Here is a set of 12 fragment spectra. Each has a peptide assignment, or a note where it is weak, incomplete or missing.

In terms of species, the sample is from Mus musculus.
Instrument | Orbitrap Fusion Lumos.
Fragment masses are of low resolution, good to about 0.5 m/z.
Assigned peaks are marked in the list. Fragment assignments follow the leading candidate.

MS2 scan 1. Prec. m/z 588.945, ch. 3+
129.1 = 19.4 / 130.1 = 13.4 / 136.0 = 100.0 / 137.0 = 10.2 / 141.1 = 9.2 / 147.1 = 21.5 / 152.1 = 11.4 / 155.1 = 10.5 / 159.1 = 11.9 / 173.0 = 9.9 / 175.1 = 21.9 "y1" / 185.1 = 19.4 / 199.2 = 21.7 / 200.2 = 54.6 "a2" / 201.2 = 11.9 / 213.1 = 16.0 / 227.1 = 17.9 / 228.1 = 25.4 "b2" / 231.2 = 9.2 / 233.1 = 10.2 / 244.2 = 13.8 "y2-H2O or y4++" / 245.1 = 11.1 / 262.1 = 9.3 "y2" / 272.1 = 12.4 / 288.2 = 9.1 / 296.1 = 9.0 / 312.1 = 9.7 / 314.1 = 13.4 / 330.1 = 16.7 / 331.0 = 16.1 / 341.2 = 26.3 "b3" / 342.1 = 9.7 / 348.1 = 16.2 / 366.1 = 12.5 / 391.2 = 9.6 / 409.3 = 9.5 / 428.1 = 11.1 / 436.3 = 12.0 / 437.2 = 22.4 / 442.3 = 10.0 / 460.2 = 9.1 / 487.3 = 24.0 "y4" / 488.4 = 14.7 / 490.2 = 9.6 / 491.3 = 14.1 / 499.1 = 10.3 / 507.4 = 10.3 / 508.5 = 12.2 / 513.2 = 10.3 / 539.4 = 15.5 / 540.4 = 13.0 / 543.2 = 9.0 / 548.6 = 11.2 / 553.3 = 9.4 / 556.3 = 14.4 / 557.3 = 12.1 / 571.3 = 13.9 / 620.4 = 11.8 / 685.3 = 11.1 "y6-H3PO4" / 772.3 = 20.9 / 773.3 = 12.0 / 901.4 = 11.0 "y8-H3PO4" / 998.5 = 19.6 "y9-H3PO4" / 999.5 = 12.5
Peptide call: NILVQTPESES(ph)PQSR (70%); or NILVQTPES(ph)ESPQSR (20%)
Precursor neutral mass: 1763.813 Da

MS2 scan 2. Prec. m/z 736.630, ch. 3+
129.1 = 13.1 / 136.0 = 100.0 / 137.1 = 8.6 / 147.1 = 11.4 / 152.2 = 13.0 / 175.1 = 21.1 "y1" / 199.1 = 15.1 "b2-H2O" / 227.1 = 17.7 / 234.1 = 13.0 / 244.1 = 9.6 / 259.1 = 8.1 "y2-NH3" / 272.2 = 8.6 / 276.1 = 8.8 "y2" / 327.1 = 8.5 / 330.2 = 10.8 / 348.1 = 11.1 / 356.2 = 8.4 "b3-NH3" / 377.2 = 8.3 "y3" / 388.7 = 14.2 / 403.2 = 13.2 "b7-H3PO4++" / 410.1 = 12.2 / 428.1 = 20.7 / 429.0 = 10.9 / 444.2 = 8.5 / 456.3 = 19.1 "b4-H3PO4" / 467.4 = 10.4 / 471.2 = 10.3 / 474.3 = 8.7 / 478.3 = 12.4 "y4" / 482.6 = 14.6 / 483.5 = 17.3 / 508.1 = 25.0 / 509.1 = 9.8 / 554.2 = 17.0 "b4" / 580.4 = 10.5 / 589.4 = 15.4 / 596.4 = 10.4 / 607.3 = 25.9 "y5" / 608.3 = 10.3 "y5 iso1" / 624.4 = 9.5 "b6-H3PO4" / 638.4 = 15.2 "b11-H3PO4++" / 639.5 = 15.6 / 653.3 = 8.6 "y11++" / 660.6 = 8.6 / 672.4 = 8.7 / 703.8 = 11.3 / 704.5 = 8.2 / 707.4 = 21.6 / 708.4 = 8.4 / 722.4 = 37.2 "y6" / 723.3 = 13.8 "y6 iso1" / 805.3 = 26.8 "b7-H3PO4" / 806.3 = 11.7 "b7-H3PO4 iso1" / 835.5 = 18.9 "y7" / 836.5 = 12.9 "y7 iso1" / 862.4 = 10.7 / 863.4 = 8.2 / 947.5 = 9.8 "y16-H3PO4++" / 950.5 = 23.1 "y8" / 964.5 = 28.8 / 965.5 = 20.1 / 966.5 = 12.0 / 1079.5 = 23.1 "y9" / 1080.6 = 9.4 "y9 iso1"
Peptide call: TDRT(ph)PAT(ph)PEEDLDETTTR (75%); or T(ph)DRTPAT(ph)PEEDLDETTTR (20%)
Precursor neutral mass: 2206.868 Da

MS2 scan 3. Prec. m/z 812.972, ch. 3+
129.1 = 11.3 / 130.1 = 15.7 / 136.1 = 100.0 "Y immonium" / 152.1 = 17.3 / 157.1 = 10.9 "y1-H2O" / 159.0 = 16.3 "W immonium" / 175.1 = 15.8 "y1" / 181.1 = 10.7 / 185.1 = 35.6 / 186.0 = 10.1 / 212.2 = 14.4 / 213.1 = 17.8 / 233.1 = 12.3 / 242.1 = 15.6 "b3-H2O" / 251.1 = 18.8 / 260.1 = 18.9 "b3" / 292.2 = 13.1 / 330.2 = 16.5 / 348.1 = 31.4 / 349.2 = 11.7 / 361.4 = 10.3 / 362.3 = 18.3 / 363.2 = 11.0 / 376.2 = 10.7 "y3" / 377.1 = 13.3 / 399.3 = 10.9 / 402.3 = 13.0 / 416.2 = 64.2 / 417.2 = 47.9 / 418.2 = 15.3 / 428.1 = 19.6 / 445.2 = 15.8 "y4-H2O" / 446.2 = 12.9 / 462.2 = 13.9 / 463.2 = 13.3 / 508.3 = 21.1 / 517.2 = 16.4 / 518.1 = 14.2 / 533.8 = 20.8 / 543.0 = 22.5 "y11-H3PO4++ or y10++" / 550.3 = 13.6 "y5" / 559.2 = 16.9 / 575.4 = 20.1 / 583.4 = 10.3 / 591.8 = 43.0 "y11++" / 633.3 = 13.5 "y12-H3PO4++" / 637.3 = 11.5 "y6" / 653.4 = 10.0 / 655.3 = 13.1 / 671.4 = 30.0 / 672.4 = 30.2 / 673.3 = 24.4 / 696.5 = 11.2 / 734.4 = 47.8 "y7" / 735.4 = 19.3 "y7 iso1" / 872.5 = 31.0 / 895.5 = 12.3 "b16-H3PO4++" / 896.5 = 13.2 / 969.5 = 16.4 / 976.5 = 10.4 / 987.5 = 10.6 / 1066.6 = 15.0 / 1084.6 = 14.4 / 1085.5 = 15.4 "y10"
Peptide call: GSDYSWSYQT(ph)PPSS(ph)PSSSNSR (60%); or GSDYSWS(ph)YQTPPSS(ph)PSSSNSR (20%); or GSDYS(ph)WSYQTPPSS(ph)PSSSNSR (5%)
Precursor neutral mass: 2435.894 Da

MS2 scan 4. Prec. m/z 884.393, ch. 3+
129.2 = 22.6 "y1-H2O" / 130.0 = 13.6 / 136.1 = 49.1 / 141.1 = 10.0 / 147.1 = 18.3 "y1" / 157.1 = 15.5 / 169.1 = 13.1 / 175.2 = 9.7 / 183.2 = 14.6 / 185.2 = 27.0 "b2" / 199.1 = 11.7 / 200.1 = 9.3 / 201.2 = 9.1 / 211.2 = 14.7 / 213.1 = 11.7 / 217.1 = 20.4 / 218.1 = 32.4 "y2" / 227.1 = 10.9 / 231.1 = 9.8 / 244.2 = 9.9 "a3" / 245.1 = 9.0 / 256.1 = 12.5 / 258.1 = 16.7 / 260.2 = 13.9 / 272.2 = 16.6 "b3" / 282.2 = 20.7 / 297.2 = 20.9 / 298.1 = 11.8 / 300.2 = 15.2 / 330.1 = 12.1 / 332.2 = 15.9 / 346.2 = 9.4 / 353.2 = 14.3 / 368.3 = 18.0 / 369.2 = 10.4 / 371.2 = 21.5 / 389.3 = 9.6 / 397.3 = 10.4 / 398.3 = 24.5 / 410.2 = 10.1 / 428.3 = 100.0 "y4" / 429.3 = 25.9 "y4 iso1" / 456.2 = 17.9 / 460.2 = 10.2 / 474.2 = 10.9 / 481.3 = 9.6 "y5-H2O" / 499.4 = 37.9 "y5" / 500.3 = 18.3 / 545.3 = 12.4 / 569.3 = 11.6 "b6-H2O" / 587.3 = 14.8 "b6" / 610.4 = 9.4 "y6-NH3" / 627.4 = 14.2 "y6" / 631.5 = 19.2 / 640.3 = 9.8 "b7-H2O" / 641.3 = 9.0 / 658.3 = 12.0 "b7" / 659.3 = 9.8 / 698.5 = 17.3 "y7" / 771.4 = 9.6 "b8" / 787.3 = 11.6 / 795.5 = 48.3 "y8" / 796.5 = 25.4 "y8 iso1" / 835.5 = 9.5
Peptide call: LASEDAALVDDDEES(ph)DTPAQAPLAK (55%); or LASEDAALVDDDEESDT(ph)PAQAPLAK (40%)
Precursor neutral mass: 2650.157 Da

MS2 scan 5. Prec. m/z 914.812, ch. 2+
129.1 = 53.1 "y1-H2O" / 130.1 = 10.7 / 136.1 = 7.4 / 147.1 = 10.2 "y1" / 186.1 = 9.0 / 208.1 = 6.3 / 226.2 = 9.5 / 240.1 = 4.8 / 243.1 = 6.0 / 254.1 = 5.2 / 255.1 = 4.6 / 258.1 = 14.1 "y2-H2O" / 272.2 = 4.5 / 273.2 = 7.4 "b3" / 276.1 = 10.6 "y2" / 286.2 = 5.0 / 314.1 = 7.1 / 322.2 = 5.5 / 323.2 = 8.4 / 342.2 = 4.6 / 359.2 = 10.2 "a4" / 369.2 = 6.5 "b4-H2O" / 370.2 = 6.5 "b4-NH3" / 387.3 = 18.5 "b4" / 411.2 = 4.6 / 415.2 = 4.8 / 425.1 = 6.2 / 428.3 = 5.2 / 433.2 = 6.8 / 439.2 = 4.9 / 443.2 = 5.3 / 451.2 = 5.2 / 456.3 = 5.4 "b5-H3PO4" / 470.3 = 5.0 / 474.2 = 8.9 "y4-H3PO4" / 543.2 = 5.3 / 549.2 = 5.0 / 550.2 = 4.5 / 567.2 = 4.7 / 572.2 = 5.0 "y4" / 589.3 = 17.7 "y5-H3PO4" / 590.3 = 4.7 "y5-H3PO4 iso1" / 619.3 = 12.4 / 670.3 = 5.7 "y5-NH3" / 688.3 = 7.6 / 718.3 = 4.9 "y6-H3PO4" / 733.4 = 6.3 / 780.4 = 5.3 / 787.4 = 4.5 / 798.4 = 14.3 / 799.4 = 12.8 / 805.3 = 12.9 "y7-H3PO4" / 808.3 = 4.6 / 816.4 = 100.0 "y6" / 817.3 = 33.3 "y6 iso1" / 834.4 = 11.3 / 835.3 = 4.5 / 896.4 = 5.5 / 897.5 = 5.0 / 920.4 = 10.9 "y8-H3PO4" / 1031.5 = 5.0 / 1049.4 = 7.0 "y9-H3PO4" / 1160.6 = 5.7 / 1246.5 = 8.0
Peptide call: SGKNS(ph)QEDSEDS(ph)EEK (95%)
Molecular formula: C63H103N19O40P2
Cleavages seen: 6 of 14
Precursor neutral mass: 1827.609 Da

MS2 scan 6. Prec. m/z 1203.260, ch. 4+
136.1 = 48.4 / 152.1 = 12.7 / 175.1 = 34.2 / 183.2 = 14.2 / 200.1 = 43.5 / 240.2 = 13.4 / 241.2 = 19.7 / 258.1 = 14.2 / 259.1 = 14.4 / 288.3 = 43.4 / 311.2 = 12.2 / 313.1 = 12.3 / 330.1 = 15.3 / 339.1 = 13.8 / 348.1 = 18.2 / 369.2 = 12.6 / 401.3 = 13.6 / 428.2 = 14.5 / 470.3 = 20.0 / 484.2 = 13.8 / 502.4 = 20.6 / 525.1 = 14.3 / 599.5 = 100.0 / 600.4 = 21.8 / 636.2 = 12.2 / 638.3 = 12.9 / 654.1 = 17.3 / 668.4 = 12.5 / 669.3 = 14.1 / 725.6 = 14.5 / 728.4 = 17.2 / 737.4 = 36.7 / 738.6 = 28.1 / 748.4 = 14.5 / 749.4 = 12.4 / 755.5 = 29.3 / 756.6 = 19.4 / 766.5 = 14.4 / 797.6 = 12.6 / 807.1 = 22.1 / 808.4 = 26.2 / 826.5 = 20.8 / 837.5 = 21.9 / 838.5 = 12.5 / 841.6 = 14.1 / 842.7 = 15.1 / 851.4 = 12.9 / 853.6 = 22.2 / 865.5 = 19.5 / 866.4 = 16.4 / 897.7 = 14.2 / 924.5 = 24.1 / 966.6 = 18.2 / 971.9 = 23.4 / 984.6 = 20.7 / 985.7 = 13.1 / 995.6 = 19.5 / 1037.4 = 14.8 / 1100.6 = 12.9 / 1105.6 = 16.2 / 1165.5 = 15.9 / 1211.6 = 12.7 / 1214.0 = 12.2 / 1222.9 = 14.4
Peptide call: no peptide assigned
Precursor neutral mass: 4809.011 Da

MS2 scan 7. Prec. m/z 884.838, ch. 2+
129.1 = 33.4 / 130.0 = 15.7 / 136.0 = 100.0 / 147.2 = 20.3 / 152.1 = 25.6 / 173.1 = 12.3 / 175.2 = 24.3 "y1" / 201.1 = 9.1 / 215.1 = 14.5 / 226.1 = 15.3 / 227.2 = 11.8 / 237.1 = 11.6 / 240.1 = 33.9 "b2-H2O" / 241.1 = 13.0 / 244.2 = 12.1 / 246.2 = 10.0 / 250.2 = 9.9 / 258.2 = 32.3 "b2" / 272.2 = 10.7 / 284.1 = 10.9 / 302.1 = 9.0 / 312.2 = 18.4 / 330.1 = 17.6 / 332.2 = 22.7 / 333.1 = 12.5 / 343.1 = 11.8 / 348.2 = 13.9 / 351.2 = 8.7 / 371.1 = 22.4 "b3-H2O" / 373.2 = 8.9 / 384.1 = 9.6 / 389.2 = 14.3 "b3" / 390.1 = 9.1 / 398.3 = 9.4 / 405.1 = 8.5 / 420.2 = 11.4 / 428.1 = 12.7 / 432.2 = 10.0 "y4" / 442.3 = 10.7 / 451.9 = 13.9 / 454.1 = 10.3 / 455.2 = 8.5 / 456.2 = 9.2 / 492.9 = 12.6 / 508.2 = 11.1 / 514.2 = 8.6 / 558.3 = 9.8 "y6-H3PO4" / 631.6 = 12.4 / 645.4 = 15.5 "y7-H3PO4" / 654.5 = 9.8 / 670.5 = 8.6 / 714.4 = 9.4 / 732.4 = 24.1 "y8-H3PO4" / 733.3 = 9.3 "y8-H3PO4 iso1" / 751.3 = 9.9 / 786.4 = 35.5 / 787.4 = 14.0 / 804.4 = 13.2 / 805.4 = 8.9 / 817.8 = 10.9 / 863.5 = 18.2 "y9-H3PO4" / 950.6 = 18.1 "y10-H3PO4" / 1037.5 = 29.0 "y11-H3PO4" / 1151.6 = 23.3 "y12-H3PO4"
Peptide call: EQMMNSSMSSGS(ph)GSLR (50%); or EQMMNSSMSSGSGS(ph)LR (30%); or EQMMNSSMSS(ph)GSGSLR (15%)
Precursor neutral mass: 1767.661 Da

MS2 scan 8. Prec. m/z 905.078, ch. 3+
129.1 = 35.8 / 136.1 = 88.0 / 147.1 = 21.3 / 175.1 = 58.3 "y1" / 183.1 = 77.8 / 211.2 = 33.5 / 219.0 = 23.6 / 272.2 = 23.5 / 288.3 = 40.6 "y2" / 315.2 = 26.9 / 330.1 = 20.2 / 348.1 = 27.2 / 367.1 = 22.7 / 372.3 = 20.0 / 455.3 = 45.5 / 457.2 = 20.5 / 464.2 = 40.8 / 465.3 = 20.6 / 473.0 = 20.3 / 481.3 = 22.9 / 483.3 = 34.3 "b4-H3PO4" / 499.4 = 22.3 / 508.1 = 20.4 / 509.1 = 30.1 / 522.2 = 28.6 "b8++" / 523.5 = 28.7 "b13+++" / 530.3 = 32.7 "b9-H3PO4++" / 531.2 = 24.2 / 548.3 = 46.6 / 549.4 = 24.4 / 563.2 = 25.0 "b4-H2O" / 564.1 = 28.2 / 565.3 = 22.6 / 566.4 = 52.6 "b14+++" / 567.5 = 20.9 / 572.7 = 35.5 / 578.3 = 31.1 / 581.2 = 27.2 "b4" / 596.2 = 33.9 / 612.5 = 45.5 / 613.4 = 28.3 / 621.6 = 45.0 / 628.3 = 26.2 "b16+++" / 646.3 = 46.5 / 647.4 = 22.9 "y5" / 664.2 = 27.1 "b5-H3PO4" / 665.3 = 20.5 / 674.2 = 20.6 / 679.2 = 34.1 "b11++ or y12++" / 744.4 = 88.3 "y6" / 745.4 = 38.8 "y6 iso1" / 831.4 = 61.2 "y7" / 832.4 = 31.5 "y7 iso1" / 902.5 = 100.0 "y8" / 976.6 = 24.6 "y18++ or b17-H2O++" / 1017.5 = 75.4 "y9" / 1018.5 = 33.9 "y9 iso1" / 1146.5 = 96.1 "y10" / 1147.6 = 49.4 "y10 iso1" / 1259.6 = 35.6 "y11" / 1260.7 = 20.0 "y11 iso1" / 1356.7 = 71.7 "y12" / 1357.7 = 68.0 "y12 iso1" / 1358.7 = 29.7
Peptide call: ERS(ph)KT(ph)PPSNLSPIEDASPTEELR (55%); or ERS(ph)KTPPS(ph)NLSPIEDASPTEELR (25%); or ERSKT(ph)PPS(ph)NLSPIEDASPTEELR (10%); or ERS(ph)KTPPSNLS(ph)PIEDASPTEELR (5%)
Precursor neutral mass: 2712.212 Da

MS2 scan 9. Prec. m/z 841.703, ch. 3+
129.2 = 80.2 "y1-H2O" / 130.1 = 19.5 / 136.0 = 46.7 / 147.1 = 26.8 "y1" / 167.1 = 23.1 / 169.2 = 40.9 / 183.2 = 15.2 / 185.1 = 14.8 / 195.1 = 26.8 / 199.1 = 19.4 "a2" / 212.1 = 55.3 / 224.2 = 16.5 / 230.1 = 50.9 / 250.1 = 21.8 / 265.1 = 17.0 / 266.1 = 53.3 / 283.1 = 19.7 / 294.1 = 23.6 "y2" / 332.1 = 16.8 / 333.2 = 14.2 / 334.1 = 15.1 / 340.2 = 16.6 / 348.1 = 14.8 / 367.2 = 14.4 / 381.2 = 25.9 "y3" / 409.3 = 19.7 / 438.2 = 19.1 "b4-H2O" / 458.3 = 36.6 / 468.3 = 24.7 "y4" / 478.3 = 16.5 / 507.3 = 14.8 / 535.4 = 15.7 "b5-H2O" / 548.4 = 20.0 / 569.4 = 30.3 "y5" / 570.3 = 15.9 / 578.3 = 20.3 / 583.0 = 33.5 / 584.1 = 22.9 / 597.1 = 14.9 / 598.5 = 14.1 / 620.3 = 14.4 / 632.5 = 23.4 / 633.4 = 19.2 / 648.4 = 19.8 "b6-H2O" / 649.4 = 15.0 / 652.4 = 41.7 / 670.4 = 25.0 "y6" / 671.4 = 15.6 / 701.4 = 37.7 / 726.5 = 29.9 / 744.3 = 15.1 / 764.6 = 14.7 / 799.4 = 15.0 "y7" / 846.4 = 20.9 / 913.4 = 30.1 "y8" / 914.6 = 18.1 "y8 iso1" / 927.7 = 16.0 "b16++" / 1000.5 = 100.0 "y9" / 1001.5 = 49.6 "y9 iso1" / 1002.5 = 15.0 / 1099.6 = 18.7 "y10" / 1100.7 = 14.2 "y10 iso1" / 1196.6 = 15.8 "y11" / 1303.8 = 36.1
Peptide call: EPTKPLES(ph)PTS(ph)PVSNETTSSFK (80%); or EPTKPLES(ph)PT(ph)SPVSNETTSSFK (5%); or EPTKPLESPT(ph)S(ph)PVSNETTSSFK (5%); or EPT(ph)KPLES(ph)PTSPVSNETTSSFK (5%)
Precursor neutral mass: 2522.087 Da

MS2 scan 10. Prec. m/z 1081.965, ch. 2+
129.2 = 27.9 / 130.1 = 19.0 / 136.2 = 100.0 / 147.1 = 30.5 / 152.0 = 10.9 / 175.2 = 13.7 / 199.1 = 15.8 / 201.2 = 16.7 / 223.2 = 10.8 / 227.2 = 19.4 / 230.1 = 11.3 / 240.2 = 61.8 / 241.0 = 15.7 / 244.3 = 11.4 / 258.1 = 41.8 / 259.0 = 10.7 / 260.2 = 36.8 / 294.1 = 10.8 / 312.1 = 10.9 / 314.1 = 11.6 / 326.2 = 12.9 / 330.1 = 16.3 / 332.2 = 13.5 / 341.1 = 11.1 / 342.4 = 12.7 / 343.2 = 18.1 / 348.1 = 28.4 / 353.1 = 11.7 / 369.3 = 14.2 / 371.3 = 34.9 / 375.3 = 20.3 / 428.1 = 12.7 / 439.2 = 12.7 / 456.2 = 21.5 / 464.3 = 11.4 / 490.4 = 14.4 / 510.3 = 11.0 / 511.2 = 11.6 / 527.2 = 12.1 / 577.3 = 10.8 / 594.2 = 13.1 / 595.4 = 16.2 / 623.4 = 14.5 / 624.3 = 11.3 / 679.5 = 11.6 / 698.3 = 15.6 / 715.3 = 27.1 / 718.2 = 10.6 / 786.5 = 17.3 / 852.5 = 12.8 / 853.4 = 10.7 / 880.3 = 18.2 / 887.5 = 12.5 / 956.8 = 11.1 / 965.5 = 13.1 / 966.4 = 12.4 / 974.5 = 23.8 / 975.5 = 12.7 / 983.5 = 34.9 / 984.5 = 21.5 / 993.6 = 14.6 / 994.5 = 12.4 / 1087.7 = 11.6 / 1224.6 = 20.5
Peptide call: no confident match
Precursor neutral mass: 2161.915 Da

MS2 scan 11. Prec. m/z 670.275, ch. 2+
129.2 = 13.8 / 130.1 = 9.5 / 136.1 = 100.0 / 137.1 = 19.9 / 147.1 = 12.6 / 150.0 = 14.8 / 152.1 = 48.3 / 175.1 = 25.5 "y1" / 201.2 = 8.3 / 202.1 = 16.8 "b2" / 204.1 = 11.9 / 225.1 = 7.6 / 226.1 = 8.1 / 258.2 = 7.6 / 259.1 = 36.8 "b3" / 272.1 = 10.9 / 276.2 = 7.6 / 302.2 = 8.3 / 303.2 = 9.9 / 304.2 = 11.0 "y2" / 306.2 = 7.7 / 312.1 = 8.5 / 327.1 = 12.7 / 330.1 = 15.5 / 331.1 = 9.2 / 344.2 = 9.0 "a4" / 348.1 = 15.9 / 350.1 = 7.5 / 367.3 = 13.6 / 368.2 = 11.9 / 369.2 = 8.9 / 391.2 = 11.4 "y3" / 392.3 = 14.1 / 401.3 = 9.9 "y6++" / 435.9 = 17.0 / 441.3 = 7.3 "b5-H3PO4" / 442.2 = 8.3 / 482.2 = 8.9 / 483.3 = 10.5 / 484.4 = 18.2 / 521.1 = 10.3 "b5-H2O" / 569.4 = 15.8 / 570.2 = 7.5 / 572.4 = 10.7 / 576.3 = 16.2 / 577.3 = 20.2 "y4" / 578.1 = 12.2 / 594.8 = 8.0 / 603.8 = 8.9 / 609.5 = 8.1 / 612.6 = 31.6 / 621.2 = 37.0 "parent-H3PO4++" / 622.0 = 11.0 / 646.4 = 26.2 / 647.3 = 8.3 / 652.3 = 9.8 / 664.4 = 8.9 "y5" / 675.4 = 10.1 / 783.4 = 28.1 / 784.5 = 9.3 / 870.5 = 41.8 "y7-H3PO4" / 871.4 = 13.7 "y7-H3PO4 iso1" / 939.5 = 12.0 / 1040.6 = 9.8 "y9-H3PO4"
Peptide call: SNGLS(ph)HSWSER (75%); or SNGLSHS(ph)WSER (20%)
Precursor neutral mass: 1338.535 Da

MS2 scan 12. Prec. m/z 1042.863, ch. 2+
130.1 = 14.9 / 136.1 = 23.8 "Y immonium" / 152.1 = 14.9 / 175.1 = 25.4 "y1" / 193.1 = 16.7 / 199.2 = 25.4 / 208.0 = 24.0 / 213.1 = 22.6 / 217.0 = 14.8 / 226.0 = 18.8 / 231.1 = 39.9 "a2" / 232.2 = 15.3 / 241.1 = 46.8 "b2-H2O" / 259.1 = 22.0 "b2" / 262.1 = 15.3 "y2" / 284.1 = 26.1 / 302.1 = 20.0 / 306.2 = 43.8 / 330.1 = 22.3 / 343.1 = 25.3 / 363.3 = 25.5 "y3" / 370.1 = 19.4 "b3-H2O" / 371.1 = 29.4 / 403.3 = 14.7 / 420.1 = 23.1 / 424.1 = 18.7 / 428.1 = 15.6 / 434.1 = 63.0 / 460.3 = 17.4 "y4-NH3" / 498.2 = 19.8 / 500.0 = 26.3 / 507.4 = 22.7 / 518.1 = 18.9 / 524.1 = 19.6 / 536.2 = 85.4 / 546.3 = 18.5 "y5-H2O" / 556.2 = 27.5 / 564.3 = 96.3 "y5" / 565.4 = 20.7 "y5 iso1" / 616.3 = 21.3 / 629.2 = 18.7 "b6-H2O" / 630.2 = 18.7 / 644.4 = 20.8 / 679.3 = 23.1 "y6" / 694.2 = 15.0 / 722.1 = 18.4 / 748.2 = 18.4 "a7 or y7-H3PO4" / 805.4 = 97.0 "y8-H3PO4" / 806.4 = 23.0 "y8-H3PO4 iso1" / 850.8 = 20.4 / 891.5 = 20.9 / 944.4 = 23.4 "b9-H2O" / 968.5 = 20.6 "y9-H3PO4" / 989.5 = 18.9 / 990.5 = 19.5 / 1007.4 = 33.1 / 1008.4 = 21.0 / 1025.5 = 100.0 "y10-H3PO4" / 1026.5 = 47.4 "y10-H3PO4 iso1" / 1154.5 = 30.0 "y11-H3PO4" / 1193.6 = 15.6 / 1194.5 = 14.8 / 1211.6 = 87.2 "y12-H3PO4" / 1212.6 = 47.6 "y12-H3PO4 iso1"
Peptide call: EEEGDSEGEGYGS(ph)DSNTSR (95%)
Molecular formula: C76H114N23O44P
Cleavages seen: 6 of 18
Precursor neutral mass: 2083.711 Da